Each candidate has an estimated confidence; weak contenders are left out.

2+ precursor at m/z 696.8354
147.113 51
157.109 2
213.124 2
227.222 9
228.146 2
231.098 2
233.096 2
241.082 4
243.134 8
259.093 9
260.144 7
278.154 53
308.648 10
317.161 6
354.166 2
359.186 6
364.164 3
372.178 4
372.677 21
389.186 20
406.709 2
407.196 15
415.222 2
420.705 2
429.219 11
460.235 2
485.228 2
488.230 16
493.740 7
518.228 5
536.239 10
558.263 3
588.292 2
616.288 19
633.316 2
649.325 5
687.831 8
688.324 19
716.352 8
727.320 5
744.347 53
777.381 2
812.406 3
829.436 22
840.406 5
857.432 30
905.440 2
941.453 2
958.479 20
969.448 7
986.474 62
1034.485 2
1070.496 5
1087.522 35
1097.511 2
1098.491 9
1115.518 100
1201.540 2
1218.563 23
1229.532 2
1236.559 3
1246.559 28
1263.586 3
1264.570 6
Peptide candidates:
1. RAMEQQLEEMK [almost certain, 99%]
Precursor mass error: +1.8 ppm | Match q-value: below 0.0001 | Protein match: Myosin-9 isoform X1 (myh9b, A0AC58J082) | Protein positions: 1531-1541 | Organism: Danio rerio
Ions assigned: 147.113 = y1; 228.146 = b2; 231.098 = EE-CO internal; 241.082 = EE-H2O internal; 243.134 = LE internal; 259.093 = EE internal; 260.144 = y2-H2O; 278.154 = y2; 308.648 = b5++; 354.166 = LEE-H2O internal; 359.186 = b3; 364.164 = b6-NH3++; 372.178 = LEE internal; 372.677 = b6++; 389.186 = y3-H2O; 407.196 = y3; 420.705 = b7-NH3++; 429.219 = b7++; 460.235 = a4; 485.228 = b8-NH3++; 488.230 = b4; 493.740 = b8++; 518.228 = y4-H2O; 536.239 = y4; 558.263 = b9++; 588.292 = a5; 616.288 = b5; 649.325 = y5; 687.831 = parent-H2O++; 688.324 = parent-NH3++; 716.352 = a6; 727.320 = b6-NH3; 744.347 = b6; 777.381 = y6; 829.436 = a7; 840.406 = b7-NH3; 857.432 = b7; 905.440 = y7; 958.479 = a8; 969.448 = b8-NH3; 986.474 = b8; 1034.485 = y8; 1087.522 = a9; 1097.511 = b9-H2O; 1098.491 = b9-NH3; 1115.518 = b9; 1218.563 = a10; 1229.532 = b10-NH3; 1236.559 = y10; 1246.559 = b10

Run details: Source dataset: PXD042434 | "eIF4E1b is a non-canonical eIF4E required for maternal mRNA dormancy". This one is from Danio rerio. Proteins were cut into peptides with trypsin. Fragmentation mode: HCD.